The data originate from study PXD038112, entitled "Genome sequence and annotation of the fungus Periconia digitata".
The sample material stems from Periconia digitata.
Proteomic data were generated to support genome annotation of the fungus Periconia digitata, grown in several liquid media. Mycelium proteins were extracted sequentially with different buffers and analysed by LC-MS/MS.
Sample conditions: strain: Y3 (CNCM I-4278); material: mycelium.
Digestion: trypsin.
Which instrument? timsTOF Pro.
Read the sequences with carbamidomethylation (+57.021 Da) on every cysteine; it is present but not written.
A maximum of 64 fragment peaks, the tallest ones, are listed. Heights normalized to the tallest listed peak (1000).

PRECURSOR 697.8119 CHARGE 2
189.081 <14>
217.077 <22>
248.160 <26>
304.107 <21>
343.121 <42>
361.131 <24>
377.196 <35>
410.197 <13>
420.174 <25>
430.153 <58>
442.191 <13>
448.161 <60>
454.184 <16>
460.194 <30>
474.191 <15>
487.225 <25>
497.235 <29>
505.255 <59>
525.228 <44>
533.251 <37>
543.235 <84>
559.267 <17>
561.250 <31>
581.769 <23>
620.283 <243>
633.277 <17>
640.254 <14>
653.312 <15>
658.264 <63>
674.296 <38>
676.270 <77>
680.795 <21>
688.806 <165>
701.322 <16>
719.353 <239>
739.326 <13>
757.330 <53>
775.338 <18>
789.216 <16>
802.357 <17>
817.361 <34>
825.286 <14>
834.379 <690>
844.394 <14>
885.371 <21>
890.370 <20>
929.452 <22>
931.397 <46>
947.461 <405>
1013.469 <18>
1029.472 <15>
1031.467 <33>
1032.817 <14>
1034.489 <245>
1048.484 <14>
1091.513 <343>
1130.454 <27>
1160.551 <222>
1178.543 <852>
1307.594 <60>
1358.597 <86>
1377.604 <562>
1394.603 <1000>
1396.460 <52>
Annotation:
  248.160 y2
  377.196 y3
  505.255 y4
  620.283 y5
  719.353 y6
  834.379 y7
  947.461 y8
  1034.489 y9
  1091.513 y10
  1178.543 y11
  1307.594 y12
  217.077 b2
  304.107 b3
  361.131 b4
  448.161 b5
  561.250 b6
  676.270 b7
  775.338 b8
  890.370 b9
  817.361 y7-17
  929.452 y8-18
  1160.551 y11-18
  343.121 b4-18
  430.153 b5-18
  543.235 b6-18
  658.264 b7-18
  757.330 b8-18
  1130.454 b11-17
  533.251 a6
  688.806 p-18^2+
Sequences that fit:
- SESGSLDVDQETK	very high, 99%
PTMs: none | Formula: C55H91N15O27 | Mass error: -8.3 ppm | Source protein: 40S ribosomal protein S17 (PDIGIT_LOCUS10593, A0A9W4UMB0) | Measured neutral mass: 1393.609 Da | Specificity: one end was not made by the enzyme | Residues the ladder does not order: T12-K13